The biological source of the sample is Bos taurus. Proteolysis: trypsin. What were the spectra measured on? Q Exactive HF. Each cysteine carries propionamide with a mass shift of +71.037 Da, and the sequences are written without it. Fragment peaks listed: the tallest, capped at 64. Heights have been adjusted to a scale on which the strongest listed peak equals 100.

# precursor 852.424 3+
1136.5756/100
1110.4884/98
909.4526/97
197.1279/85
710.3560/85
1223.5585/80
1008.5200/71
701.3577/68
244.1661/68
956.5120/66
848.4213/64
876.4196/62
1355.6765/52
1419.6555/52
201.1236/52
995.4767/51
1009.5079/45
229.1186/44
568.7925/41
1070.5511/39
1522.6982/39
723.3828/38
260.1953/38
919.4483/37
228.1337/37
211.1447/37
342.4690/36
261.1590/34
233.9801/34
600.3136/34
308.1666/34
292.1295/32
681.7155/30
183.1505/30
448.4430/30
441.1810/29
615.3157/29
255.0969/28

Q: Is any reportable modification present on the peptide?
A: Yes, list oxidation on M15.

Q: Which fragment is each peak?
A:
197.1279	internal-PV
201.1236	internal-EV-CO
228.1337	internal-VQ
229.1186	internal-EV
244.1661	y2
261.1590	b2
568.7925	b10++
600.3136	y5
701.3577	y6
710.3560	y12++
723.3828	b6
848.4213	y7
909.4526	b8
919.4483	b16-NH3++
995.4767	y8
1008.5200	b9
1110.4884	y9
1136.5756	b10
1223.5585	y10

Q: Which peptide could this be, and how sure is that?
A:
1. LFPHEVADVQPVLDM(+15.99)FTNQNPK: secure

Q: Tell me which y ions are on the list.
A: y2, y5, y6, y7, y8, y9, y10 and y12.

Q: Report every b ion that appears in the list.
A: b2, b6, b8, b9 and b10.

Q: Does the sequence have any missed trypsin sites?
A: There are none.